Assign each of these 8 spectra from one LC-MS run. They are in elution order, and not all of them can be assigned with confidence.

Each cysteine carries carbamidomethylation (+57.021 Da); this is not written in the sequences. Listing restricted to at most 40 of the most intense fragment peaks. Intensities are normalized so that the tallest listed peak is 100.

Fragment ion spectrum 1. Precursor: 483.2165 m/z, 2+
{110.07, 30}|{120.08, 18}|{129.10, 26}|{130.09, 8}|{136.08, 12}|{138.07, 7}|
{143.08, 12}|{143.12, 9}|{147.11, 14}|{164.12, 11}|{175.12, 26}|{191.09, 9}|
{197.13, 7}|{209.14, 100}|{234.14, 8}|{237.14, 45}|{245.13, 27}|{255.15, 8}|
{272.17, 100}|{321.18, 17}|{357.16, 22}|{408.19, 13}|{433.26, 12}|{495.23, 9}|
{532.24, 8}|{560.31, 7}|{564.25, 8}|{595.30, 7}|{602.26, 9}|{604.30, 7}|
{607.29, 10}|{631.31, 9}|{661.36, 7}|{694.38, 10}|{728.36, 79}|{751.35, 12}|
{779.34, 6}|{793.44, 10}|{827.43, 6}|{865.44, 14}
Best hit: SMQDDLEK, 60%
Fragment ions: {"y1-H2O": 129.10, "y1-NH3": 130.09, "y1": 147.11, "a2": 191.09, "y5-NH3": 602.26}
Likely co-fragmented peptide: HVPFYSSK, 2+, precursor 482.75. Ions: y2 234.14, b2 237.14, y3 321.18, y5 631.31, y6 728.36, y7 827.43

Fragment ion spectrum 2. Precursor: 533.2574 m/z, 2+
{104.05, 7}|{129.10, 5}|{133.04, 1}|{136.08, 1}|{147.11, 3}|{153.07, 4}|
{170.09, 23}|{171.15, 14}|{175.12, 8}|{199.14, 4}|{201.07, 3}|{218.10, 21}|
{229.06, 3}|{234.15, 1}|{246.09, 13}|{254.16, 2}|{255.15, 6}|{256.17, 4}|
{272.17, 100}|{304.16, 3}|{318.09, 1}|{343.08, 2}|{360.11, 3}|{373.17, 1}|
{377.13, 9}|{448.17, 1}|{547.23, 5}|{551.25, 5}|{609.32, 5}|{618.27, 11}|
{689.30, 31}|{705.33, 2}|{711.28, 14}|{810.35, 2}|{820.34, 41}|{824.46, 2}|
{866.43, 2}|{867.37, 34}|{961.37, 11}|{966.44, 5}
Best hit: VVGVCGSEMK, 99%
PTMs: only the fixed ones; Calculated mass: 1064.4995 Da; Cleavages seen: 6 of 9; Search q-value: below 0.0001; Order not fixed by the main ion series: G6-M9
Fragment ions: {"imm M": 104.05, "y1-H2O": 129.10, "imm C(cam)": 133.04, "y1": 147.11, "a2": 171.15, "b2": 199.14, "b3": 256.17, "y5": 551.25, "y6": 711.28, "y7": 810.35, "y8": 867.37, "y9": 966.44}
Likely co-fragmented peptide: NMMAACDPR, 2+, precursor 533.22. Ions: y1 175.12, b2 246.09, y2 272.17, b3 377.13, b4 448.17, y4 547.23, y5 618.27, y6 689.30, y7 820.34

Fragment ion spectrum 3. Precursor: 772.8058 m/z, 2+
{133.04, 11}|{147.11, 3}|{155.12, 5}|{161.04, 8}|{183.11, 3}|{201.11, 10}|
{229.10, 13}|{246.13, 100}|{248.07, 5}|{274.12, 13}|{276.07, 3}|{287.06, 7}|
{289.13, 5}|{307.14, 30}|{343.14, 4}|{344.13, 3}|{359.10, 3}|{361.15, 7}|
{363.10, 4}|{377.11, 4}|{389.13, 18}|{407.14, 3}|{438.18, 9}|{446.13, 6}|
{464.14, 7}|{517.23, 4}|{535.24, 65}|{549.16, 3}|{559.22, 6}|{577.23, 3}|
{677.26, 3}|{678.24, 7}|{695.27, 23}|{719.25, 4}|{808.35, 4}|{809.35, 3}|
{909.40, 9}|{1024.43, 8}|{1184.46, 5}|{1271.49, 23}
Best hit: CISCDTLCPMCK, 99%
PTMs: only the fixed ones; Calculated mass: 1543.5961 Da; Cleavages seen: 10 of 11; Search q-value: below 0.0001; Order not fixed by the main ion series: C1-I2
Fragment ions: {"a1": 133.04, "y1": 147.11, "int(PM-CO)": 201.11, "int(PM)": 229.10, "a2": 246.13, "int(SC)": 248.07, "b2": 274.12, "int(CD)": 276.07, "y2-H2O": 289.13, "y2": 307.14, "b3-H2O": 343.14, "int(CDT-H2O)": 359.10, "b3": 361.15, "int(SCD)": 363.10, "int(CDT)": 377.11, "int(CPM)": 389.13, "y3": 438.18, "int(SCDT)": 464.14, "y4-H2O": 517.23, "y4": 535.24, "int(CPMC)": 549.16, "y5-NH3": 678.24, "y5": 695.27, "b6-H2O": 719.25, "y6": 808.35, "y7": 909.40, "y8": 1024.43, "y9": 1184.46, "y10": 1271.49}

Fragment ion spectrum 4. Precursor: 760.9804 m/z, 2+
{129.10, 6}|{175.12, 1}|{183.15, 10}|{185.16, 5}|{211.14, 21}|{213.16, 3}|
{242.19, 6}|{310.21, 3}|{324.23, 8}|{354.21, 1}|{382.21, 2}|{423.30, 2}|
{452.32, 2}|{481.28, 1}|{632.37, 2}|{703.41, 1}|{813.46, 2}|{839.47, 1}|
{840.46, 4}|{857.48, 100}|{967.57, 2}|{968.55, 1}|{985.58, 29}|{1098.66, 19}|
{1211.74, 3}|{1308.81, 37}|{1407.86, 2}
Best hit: IVPIIKPGAGVVTTR, 99%
PTMs: none; Calculated mass: 1519.9450 Da; Cleavages seen: 9 of 14; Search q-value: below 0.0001; Order not fixed by the main ion series: P7-G8, G10-T14
Fragment ions: {"y1": 175.12, "int(PI-CO)": 183.15, "a2": 185.16, "int(PI)": 211.14, "b2": 213.16, "int(IK)": 242.19, "b3": 310.21, "int(PII)": 324.23, "int(KPGA)": 354.21, "int(PGAGV)": 382.21, "b4": 423.30, "int(PIIK)": 452.32, "int(PGAGVV)": 481.28, "y6": 632.37, "y7": 703.41, "y9-H2O": 839.47, "y9-NH3": 840.46, "y9": 857.48, "y10-H2O": 967.57, "y10-NH3": 968.55, "y10": 985.58, "y11": 1098.66, "y12": 1211.74, "y13": 1308.81, "y14": 1407.86}

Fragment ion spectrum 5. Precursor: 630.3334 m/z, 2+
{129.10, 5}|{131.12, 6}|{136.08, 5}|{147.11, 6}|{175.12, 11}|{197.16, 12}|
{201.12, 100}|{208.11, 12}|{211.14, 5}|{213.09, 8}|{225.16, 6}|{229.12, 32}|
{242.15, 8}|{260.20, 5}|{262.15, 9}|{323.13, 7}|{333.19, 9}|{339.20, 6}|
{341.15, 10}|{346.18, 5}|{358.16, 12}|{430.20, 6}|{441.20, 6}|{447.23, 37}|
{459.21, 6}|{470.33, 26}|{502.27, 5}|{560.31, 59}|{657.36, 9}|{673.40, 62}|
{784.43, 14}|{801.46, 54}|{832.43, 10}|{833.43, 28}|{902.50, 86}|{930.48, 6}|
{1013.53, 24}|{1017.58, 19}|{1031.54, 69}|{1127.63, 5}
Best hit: DIETQLLNASR, 99%
PTMs: none; Calculated mass: 1258.6517 Da; Cleavages seen: 9 of 10; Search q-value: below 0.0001; Order not fixed by the main ion series: D1-I2
Fragment ions: {"y1": 175.12, "a2": 201.12, "b2": 229.12, "int(QL)": 242.15, "y2": 262.15, "y3": 333.19, "b3": 358.16, "b4-H2O": 441.20, "y4": 447.23, "b4": 459.21, "y5": 560.31, "y6": 673.40, "y7-NH3": 784.43, "y7": 801.46, "y8": 902.50, "y9-H2O": 1013.53, "y9": 1031.54}

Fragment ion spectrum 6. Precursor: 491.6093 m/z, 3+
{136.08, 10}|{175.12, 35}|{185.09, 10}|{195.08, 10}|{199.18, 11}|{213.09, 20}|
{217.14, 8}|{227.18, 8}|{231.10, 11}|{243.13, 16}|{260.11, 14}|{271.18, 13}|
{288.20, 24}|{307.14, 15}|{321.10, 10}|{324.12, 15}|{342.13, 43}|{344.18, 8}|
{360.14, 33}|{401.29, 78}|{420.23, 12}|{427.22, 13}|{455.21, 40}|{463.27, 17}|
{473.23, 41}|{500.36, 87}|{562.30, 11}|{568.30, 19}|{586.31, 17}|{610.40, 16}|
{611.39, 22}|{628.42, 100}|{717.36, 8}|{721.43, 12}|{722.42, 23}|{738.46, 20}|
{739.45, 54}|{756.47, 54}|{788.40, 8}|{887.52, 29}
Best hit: ETELIMQQVLLR, 99%
PTMs: none; Calculated mass: 1471.8069 Da; Cleavages seen: 10 of 11; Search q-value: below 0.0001; Order not fixed by the main ion series: E1-T2
Fragment ions: {"y1": 175.12, "int(LI-CO)": 199.18, "b2-H2O": 213.09, "int(LI)": 227.18, "b2": 231.10, "int(EL)": 243.13, "int(MQ)": 260.11, "y2-NH3": 271.18, "y2": 288.20, "b3-H2O": 342.13, "int(TEL)": 344.18, "b3": 360.14, "y3": 401.29, "b4-H2O": 455.21, "b4": 473.23, "y4": 500.36, "b5-H2O": 568.30, "b5": 586.31, "y5-NH3": 611.39, "y5": 628.42, "b6": 717.36, "y6-NH3": 739.45, "y6": 756.47, "y7": 887.52}

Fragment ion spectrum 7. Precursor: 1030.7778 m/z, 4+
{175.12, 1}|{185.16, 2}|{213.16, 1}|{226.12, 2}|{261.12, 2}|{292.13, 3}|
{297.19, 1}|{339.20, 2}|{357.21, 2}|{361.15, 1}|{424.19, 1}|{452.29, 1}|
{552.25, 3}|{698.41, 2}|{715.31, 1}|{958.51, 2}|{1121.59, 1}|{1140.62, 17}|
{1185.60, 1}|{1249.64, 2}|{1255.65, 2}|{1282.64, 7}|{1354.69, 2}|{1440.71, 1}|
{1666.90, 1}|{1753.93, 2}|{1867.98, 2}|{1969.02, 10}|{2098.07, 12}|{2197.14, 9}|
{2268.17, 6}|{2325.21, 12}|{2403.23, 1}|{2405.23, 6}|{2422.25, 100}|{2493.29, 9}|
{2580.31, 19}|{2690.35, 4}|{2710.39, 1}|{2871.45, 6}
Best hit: LVGSIVEPYYQYQSAPGAVETNSAALRDPVFYQFIAR, 99%
PTMs: none; Calculated mass: 4119.0742 Da; Cleavages seen: 20 of 36; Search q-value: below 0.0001; Order not fixed by the main ion series: L1-V2, G3-S4, I5-E7, P8-Y10, A24-R27, P29-A36
Fragment ions: {"y1": 175.12, "a2": 185.16, "b2": 213.16, "int(APG)": 226.12, "int(PY)": 261.12, "int(YQ)": 292.13, "b4-H2O": 339.20, "b4": 357.21, "int(PYY)": 424.19, "b5-H2O": 452.29, "int(PYYQ)": 552.25, "b7": 698.41, "int(PYYQY)": 715.31, "b10": 1121.59, "y9": 1140.62, "b11": 1249.64, "y10": 1255.65, "y25++": 1354.69, "y14": 1666.90, "y15": 1753.93, "y16": 1867.98, "y17": 1969.02, "y18": 2098.07, "y19": 2197.14, "y20": 2268.17, "y21": 2325.21, "y22-NH3": 2405.23, "y22": 2422.25, "y23": 2493.29, "y24": 2580.31, "y25-H2O": 2690.35, "y26": 2871.45}

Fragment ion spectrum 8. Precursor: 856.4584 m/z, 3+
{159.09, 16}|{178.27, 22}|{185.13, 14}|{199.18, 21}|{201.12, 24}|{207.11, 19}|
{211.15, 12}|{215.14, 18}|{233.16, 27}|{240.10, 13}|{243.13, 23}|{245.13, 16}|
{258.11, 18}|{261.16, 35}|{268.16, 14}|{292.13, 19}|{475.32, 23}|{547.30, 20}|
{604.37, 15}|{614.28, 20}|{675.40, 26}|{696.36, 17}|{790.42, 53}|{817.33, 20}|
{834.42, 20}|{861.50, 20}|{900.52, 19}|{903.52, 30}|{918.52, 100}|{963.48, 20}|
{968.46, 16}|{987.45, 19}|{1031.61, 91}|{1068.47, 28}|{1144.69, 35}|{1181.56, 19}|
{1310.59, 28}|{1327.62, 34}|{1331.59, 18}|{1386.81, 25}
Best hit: LSFGYEQENIELLLGSVAESLKK, 99%
PTMs: none; Calculated mass: 2566.3530 Da; Cleavages seen: 11 of 22; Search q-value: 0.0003; Order not fixed by the main ion series: L1-S2, F3-N9, S16-V17, S20-K23
Fragment ions: {"b2": 201.12, "int(IE-CO)": 215.14, "int(EQ-H2O)": 240.10, "int(IE)": 243.13, "int(EQ)": 258.11, "int(SFG)": 292.13, "y4": 475.32, "y5": 604.37, "y6": 675.40, "y8": 861.50, "y9-H2O": 900.52, "y9": 918.52, "y10": 1031.61, "b9": 1068.47, "y11": 1144.69, "b10": 1181.56, "b11": 1310.59, "y13": 1386.81}

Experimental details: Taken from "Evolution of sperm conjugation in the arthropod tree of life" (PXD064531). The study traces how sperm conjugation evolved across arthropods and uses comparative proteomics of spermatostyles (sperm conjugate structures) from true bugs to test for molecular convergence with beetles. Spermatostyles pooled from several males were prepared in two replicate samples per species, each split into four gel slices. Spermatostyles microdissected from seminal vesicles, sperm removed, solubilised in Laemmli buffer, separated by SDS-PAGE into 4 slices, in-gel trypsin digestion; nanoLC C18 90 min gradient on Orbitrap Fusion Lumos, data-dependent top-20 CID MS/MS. The sample: organism: Cuerna striata; material: spermatostyles (pooled from several males); extract: SDS-PAGE gel slice, in-gel tryptic digest; fraction: gel slice 2. Cleaved with trypsin. Spectrometer: Orbitrap Fusion Lumos.